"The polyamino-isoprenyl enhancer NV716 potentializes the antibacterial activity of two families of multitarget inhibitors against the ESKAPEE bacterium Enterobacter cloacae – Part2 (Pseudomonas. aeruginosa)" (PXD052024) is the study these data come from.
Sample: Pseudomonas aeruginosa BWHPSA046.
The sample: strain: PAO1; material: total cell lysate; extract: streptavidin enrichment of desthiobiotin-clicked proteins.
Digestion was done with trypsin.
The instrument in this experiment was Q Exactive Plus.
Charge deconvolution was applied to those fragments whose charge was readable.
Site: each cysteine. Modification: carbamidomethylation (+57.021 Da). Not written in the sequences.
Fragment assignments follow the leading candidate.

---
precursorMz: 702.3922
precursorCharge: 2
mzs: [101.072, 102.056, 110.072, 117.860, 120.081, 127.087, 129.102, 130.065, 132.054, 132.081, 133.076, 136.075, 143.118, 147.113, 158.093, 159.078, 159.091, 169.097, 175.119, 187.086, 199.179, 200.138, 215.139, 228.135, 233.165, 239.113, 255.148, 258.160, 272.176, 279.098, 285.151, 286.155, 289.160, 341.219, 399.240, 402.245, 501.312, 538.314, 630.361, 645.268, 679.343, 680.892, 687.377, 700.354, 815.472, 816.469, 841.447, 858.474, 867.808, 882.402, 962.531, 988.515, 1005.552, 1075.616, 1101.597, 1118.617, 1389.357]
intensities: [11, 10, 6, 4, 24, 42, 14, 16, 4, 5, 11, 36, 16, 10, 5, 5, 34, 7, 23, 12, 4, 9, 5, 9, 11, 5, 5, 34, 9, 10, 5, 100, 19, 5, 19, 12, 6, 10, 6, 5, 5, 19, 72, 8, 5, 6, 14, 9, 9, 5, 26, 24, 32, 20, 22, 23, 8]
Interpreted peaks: y1 +R = 175.119 | y3 +GG = 289.160 | y4 +I = 402.245 | y5 +V = 501.312 | y6 +E = 630.361 | y7 +G = 687.377 | y8 +K[Carbamyl] = 858.474 | y9 +F = 1005.552 | y10 +I = 1118.617 | b2 +VW = 286.155 | b3 +I = 399.240 | y1-NH3 = 158.093 | y8-NH3 = 841.447 | y9-NH3 = 988.515 | y10-NH3 = 1101.597 | a2 = 258.160 | int(IGG) = 228.135 | imm. E = 102.056 | imm. F = 120.081 | imm. W = 159.091
Candidate peptides:
1. VWIFK[Carbamyl]GEVIGGR - highly likely, 90%
PTMs: carbamylation on K5
Molecular formula: C66H102N18O16
Calculated monoisotopic mass: 1402.7721 Da
Mass error: -1.6 ppm
Share of listed intensity explained: 56%
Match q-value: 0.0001
From protein: Small ribosomal subunit protein uS3 (rpsC, Q9HWE1)
Residues: 200-211